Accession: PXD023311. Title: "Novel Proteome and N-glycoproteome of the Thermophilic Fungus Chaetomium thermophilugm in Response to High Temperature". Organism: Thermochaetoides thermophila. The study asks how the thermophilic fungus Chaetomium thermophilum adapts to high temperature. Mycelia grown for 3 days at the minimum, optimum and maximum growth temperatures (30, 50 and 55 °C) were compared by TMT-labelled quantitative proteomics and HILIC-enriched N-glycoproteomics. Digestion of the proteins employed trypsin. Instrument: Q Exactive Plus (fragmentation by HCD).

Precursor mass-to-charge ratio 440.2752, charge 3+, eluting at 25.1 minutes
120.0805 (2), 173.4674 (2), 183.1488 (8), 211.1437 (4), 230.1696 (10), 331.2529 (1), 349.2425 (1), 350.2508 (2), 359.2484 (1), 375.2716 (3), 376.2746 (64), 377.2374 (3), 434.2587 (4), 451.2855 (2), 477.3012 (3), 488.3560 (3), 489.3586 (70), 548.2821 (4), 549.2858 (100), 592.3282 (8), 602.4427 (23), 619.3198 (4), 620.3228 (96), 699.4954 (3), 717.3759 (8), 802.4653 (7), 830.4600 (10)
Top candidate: [TMT6plex]-FGDAPLIK[TMT6plex] - almost certain
PTMs: a TMT 6/10/11-plex tag on the N-terminus and a TMT 6/10/11-plex tag on K8
Molecular formula: C57[13C]8H105N11[15N]2O15
Matched intensity: 95%
Backbone bonds with an ion: 7 of 7
Protein: UTP--glucose-1-phosphate uridylyltransferase (CTHT_0053750, G0SBJ0)
Residues: 518-525
Order taken from the database: none
Annotated peaks:
ion	m/z
b3	549.29
b4	620.32
y2	489.36
y1	376.27
y3	602.44
b6	830.46
intact tag	230.17
a4	592.33
internal PL-CO	183.15
b5	717.38
a6	802.47
internal PL	211.14
b2	434.26
y4	699.50
b1	377.24
imm F	120.08
y4++	350.25
a1	349.24
y1-NH3	359.25